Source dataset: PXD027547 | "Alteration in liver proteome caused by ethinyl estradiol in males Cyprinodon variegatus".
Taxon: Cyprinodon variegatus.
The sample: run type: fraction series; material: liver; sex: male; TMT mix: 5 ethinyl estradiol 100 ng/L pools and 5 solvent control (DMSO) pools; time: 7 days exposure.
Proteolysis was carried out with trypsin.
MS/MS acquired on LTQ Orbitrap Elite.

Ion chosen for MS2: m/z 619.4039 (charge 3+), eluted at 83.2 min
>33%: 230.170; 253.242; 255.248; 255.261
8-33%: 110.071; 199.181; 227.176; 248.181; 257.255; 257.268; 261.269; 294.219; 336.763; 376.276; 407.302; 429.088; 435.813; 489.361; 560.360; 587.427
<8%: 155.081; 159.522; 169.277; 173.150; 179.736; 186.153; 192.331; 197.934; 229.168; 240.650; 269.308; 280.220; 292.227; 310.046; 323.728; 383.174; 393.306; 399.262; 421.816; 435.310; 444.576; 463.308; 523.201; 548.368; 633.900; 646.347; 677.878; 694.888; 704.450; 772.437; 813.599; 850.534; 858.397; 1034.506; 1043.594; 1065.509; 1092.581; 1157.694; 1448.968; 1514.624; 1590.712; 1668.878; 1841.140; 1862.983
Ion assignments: 376.276 y1 +K(tmt); 489.361 y2 +I; 704.450 y4 +NT; 1043.594 y8; 587.427 b1 +(tmt)-K(tmt); 294.219 b1^2; 813.599 b3 +IL; 407.302 b3^2; 435.813 b4^2 +G; 548.368 b6^2 +PQ; 633.900 b8^2 +GN; 230.170 cleaved tag
Candidates, best first:
1. (tmt)-K(tmt)ILGPQGNTIK(tmt), probability 0.90
Precursor mass error: +1.9 ppm
Observed mass: 1855.190 Da
Specificity: one end was not made by the enzyme